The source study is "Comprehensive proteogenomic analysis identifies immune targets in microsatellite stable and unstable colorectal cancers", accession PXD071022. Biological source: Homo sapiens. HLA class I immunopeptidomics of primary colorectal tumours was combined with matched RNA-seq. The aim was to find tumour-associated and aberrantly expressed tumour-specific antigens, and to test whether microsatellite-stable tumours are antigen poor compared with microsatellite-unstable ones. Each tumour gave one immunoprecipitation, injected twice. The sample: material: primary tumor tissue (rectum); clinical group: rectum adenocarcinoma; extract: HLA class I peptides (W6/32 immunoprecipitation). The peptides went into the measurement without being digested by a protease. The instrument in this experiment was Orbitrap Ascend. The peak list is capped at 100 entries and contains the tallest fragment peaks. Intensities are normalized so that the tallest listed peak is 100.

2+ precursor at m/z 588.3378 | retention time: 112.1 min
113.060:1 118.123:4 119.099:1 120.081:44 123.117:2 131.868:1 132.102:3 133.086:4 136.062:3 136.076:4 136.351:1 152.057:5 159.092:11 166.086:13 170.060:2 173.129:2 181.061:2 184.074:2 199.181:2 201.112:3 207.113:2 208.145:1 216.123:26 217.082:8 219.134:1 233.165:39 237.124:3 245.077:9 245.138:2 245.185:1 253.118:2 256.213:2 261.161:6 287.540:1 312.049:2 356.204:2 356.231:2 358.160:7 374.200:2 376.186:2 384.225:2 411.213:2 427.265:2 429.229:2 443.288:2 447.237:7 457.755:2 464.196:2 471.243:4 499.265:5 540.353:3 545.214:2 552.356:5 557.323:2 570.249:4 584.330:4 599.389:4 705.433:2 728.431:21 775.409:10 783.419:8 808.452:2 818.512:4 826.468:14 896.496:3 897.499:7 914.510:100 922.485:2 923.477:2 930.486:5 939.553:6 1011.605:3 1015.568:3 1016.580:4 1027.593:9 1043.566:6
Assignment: DELLLKNIAF
Match confidence: 99%
Close rivals: none close
Formula: C55H90N12O16 | Theoretical neutral mass: 1174.6598 Da | Precursor mass error: +1.1 ppm | Explained intensity: 25% | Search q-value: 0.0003 | Species: Homo sapiens | Precursor neutral mass: 1174.661 Da | Order not shown by the fragments: D1-E2, K6-N7
Fragment assignments: 166.09 y1 | 237.12 y2 | 705.43 y6 | 818.51 y7 | 245.08 b2 | 358.16 b3 | 471.24 b4 | 584.33 b5 | 826.47 b7 | 939.55 b8 | 808.45 b7-H2O | 217.08 a2 | 356.23 LKN internal | 427.27 KNIA internal | 120.08 imm(F)